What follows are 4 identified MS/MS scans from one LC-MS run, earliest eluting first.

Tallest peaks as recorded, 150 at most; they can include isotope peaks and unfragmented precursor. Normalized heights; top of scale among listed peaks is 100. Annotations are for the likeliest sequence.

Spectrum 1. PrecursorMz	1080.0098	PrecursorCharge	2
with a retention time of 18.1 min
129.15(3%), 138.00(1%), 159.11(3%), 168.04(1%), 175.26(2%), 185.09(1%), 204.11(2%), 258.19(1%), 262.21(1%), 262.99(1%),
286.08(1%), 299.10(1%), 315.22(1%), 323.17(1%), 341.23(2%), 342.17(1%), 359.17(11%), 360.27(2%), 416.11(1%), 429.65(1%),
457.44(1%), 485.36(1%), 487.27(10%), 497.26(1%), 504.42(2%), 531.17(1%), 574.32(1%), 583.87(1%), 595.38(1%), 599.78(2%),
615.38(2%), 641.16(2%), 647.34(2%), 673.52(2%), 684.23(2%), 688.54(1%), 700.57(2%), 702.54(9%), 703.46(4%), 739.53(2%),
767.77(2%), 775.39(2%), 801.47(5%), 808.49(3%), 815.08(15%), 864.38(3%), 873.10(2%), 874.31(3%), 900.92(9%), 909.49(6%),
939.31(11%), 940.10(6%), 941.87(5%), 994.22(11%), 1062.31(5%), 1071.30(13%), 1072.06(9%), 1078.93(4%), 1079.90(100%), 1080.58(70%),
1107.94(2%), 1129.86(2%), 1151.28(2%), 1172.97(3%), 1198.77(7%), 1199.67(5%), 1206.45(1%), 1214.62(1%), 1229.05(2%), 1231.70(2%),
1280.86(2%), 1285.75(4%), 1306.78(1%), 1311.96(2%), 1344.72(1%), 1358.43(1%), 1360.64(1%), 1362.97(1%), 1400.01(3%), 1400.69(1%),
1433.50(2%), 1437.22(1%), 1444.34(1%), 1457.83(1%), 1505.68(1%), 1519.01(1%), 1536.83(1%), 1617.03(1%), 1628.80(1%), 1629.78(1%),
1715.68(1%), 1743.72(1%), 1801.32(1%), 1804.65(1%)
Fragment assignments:
175.26: y1 +R
262.21: y2 +S
487.27: y4 +QP
615.38: y5 +K
702.54: y6 +S
801.47: y7 +V
1198.77: y11
599.78: y11^2
1285.75: y12 +S
700.57: y13^2 +N
1628.80: y16 +GGD
815.08: y16^2
1743.72: y17 +D
994.22: y19^2 +WG
416.11: b4
531.17: b5 +D
874.31: b9
1457.83: b15
359.17: b3 or y3
900.92: y18^2 or b18^2
1071.30: parent-H2O^2
159.11: Imm-W
703.46: y6 iso1
1199.67: y11 iso1
1629.78: y16 iso1
Assignment: ATWGDGGDNSPSNVVSKQPSR
Reliability: 99%
Modifications: none
Chemical formula: C89H139N29O34
Intensity explained: 29%
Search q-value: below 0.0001
Species: Mus musculus

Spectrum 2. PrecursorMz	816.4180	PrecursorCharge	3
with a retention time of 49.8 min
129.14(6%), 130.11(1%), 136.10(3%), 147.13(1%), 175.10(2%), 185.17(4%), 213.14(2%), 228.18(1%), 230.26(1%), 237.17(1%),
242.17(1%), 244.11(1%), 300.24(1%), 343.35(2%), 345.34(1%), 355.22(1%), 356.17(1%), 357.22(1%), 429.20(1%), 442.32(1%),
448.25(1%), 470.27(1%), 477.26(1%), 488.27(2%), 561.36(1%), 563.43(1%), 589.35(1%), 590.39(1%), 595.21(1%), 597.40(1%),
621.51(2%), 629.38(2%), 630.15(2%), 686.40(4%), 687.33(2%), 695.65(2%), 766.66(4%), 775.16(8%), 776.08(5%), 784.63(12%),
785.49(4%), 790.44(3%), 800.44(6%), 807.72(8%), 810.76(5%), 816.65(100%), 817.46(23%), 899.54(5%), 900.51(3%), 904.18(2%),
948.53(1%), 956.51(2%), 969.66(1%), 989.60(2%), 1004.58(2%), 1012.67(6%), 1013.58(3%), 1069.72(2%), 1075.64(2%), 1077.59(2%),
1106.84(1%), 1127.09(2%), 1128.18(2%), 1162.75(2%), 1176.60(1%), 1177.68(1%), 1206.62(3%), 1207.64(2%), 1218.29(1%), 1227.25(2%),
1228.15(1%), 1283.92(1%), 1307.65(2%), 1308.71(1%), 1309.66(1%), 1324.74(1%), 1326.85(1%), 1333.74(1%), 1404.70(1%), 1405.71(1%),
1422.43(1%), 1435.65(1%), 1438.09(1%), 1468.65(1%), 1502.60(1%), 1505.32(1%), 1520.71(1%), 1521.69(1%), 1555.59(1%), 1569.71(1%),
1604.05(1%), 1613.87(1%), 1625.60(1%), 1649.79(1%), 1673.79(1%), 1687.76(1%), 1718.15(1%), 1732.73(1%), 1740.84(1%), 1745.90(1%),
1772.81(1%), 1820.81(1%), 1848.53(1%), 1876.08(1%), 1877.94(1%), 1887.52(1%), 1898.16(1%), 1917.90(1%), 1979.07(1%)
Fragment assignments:
175.10: y1 +R
345.34: y3 +VA
589.35: y5 +ED
686.40: y6 +P
800.44: y7 +N
899.54: y8 +V
1012.67: y9 +L
621.51: y11^2 +TK
629.38: y17^3
790.44: b6
948.53: b8 +TG
1077.59: b9 +E
1206.62: b10 +E
1307.65: b11 +T
775.16: b13^2 +KL
228.18: y2-H2O
442.32: y4-H2O
242.17: a2
810.76: parent-H2O^3
136.10: Imm-Y
687.33: y6 iso1
900.51: y8 iso1
1013.58: y9 iso1
1207.64: b10 iso1
1308.71: b11 iso1
Assignment: LRYEIDTGEETKLVNPEDVAR
Reliability: 99%
Modifications: none
Chemical formula: C105H171N29O38
Intensity explained: 24%
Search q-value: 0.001
Species: Mus musculus

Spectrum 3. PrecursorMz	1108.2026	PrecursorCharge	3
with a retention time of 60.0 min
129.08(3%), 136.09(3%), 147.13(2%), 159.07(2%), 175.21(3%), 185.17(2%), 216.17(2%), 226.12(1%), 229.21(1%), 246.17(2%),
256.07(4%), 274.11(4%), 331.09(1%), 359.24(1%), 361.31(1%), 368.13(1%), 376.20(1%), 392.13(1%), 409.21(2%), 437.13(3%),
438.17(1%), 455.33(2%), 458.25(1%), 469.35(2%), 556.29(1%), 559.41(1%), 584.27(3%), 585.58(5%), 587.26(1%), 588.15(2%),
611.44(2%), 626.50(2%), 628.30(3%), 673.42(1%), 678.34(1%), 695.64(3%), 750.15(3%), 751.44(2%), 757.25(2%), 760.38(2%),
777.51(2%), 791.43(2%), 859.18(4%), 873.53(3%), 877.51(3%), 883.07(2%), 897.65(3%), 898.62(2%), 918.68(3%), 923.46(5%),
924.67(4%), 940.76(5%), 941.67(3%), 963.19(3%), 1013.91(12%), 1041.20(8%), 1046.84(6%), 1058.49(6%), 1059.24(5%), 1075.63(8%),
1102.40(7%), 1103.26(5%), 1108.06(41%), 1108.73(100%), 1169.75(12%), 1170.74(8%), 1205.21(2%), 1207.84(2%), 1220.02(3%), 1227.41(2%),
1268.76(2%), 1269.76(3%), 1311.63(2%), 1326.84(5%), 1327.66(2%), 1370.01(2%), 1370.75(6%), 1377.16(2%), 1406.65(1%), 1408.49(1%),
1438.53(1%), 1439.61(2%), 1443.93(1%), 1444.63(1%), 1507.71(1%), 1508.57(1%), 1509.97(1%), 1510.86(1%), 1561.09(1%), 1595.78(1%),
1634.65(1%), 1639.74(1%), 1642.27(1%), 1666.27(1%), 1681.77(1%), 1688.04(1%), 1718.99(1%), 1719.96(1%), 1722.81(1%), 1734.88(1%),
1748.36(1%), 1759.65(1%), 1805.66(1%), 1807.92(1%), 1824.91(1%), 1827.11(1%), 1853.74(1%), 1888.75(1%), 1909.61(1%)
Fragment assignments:
147.13: y1 +K
246.17: y2 +V
359.24: y3 +L
458.25: y4 +V
1169.75: y12
585.58: y12^2
1268.76: y13 +V
940.76: y18^2
1046.84: y20^2 +PD
1326.84: y25^2
1370.01: y26^2 +S
1443.93: y27^2 +F
1561.09: y29^2 +AY
1041.20: y29^3
274.11: b3 +DSA
437.13: b4 +Y
584.27: b5 +F
1205.21: b22^2
129.08: y1-H2O
229.21: y2-NH3
1509.97: y15-NH3
256.07: b3-H2O
175.21: a2
409.21: a4
556.29: a5
136.09: Imm-Y
1170.74: y12 iso1
1510.86: y15-NH3 iso1
Assignment: DSAYFSDNDSEPDKKPEEVPGTSANALVLVK
Reliability: 99%
Modifications: none
Chemical formula: C144H224N36O54
Intensity explained: 23%
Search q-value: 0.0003
Species: Mus musculus

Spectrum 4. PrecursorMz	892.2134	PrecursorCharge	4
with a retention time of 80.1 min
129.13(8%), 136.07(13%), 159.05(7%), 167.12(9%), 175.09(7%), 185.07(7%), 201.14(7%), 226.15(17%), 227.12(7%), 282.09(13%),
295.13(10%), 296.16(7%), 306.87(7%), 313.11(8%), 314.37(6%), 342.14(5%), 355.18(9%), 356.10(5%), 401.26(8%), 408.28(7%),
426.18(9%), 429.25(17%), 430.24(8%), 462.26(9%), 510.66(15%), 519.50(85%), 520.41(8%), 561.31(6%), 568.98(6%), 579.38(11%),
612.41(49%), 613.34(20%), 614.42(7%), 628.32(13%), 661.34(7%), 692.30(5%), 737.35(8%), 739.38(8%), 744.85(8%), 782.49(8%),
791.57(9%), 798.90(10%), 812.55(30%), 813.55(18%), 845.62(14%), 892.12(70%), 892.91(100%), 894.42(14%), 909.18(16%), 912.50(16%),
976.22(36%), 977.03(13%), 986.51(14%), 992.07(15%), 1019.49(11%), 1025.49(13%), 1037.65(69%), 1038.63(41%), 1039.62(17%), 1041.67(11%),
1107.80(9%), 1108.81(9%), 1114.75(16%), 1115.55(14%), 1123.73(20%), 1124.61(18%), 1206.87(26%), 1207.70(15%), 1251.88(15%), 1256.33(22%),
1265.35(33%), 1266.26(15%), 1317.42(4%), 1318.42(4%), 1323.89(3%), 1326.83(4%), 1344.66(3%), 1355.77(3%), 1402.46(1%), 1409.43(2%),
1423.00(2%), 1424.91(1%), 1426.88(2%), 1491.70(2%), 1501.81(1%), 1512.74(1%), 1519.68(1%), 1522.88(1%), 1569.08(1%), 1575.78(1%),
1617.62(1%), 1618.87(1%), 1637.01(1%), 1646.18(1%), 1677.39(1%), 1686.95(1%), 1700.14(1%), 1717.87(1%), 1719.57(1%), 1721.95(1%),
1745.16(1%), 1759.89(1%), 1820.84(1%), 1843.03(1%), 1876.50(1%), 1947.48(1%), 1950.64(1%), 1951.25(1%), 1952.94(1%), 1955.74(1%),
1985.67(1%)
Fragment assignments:
175.09: y1 +R
612.41: y6
306.87: y6^2
812.55: y8 +SL
1037.65: y10 +PQ
519.50: y10^2
568.98: y11^2 +V
1025.49: y20^2
282.09: b3 +SGH
429.25: b4 +F
912.50: b8
976.22: b17^2
1123.73: b20^2 +PPT
1265.35: b23^2 +PSV
894.42: b8-H2O
1114.75: b20-H2O^2
1206.87: b22-H2O^2
1256.33: b23-H2O^2
401.26: a4
136.07: Imm-Y
159.05: Imm-W
613.34: y6 iso1
813.55: y8 iso1
1038.63: y10 iso1
Assignment: SGHFPWTVPSQEYSHPLPPTPSVPQSLPGLAVR
Reliability: 90%
Modifications: none
Chemical formula: C165H245N43O46
Intensity explained: 46%
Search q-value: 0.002
Species: Mus musculus

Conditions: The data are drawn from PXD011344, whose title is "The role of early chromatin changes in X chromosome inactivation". The sample under study is from Mus musculus. The study examines the order of chromatin and transcription changes during X chromosome loss of activity, induced by doxycycline-driven Xist expression in female mouse embryonic stem cells. To find HDAC3 interaction partners, anti-FLAG immunoprecipitations from endogenously 3xFLAG-tagged HDAC3 cells were compared with untagged parental cells by label-free mass spectrometry, in five replicates each. Experimental condition: strain: TX1072 female embryonic stem cell line or derived clone; material: embryonic stem cell nuclear extract; extract: anti-FLAG immunoprecipitation, on-bead digest. Enzymatic digestion was performed using trypsin. The mass spectrometer used was Orbitrap Fusion, with HCD as the fragmentation method. MS2 resolution: low (0.5 m/z tolerance).